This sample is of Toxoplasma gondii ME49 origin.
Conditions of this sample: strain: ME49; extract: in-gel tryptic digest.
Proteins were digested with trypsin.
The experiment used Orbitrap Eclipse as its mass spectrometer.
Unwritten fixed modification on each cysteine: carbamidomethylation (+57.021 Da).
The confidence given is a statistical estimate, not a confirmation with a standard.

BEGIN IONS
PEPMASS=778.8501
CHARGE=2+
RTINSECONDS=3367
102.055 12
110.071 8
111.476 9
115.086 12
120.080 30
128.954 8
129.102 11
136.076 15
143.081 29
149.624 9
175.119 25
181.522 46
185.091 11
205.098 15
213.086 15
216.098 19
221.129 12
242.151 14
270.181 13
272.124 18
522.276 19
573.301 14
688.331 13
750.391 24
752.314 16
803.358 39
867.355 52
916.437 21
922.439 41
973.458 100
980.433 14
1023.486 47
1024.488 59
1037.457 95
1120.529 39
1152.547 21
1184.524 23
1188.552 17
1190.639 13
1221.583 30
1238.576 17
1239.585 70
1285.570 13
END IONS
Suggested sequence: AAETFGLDDDTVM[Oxidation]R
Confidence: 0.99
Molecular formula: C64H101N17O26S; Calculated mass: 1555.6824 Da; Cleavages seen: 7 of 13; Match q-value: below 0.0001; Protein match: Erythrocyte membrane pfemp3, related protein (TGME49_268580, S8G906); Protein positions: 409-422
Fragment ions: 102.055: immonium E | 115.086: a2 | 120.080: immonium F | 143.081: b2 | 175.119: y1 | 272.124: b3 | 573.301: y5-CH4SO | 867.355: y7 | 916.437: y8-CH4SO | 973.458: y9-CH4SO | 980.433: y8 | 1037.457: y9 | 1120.529: y10-CH4SO | 1184.524: y10 | 1285.570: y11